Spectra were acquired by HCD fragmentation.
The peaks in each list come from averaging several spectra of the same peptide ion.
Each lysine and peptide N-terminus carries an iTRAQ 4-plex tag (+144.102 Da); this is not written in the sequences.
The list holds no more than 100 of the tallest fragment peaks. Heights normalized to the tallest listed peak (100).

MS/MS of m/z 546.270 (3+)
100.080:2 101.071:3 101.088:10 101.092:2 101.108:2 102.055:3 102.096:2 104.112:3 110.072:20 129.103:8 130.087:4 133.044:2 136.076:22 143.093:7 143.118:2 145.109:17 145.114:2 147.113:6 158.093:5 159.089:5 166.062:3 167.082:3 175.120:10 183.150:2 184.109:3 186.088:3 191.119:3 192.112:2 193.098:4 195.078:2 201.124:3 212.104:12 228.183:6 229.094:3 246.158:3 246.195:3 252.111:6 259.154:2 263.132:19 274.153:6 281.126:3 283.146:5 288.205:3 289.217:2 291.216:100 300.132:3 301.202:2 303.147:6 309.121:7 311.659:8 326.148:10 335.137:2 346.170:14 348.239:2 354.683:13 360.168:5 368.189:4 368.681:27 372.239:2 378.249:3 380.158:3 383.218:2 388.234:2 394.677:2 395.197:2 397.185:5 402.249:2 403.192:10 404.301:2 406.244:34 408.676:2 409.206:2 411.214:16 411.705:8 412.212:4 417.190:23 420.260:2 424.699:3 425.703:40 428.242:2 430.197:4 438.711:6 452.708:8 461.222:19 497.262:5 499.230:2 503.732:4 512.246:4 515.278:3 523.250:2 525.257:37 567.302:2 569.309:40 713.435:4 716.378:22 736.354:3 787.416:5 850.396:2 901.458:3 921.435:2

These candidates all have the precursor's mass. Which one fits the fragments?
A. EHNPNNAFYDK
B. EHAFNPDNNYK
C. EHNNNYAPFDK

Pick A, EHNPNNAFYDK. Looking at matched b and y ions, we get 17 for A, 3 for B and 6 for C.

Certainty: secure
Assignments: 102.055 E immonium, 110.072 H immonium, 136.076 Y immonium, 145.109 cleaved tag, 158.093 int(NA-CO), 184.109 int(NP-CO), 186.088 int(NA), 212.104 int(NP), 229.094 int(NN), 246.158 a1, 252.111 int(HN), 263.132 b3^2+, 274.153 b1, 291.216 y1, 300.132 int(NNA), 303.147 b4-NH3^2+, 311.659 b4^2+, 326.148 int(NPN), 360.168 b5-NH3^2+, 368.681 b5^2+, 383.218 a2, 388.234 y2-H2O, 397.185 int(PNNA), 406.244 y2, 411.214 b2, 412.212 b2 M+1, 417.190 b6-NH3^2+, 425.703 b6^2+, 452.708 b7-NH3^2+, 461.222 b7^2+, 497.262 a3, 525.257 b3, 569.309 y3, 716.378 y4, 736.354 b5, 787.416 y5, 850.396 b6, 901.458 y6, 921.435 b7